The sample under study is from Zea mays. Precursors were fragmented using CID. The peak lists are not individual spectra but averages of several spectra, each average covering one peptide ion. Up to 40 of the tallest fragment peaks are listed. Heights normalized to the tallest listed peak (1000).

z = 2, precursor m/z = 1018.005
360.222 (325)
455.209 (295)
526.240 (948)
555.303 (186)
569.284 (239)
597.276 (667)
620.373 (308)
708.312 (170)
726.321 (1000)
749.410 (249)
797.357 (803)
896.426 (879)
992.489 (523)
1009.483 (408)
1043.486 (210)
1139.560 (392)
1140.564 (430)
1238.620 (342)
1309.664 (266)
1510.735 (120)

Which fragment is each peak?
360.22 y3 +NVK; 620.37 y5 +FI; 749.41 y6 +E; 992.49 y8 +DQ; 1139.56 y9 +F; 1238.62 y10 +V; 1309.66 y11 +A; 526.24 b5; 597.28 b6 +A; 726.32 b7 +E; 797.36 b8 +A; 896.43 b9 +V; 1043.49 b10 +F; 708.31 b7-H2O; 569.28 a6; 1009.48 precursor-NH3++; 455.21 PDLE internal; 1140.56 y9 isotope

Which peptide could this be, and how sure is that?
APDLEAEAVFDQEFINVK (prob. 99%)

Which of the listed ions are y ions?
y3, y5, y6, y8, y9, y10 and y11.

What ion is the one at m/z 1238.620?
The peak at m/z 1238.620 belongs to y10, i.e. the last 10 residues (VFDQEFINVK), charge 1+.

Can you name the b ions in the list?
b5, b6, b7, b8, b9 and b10.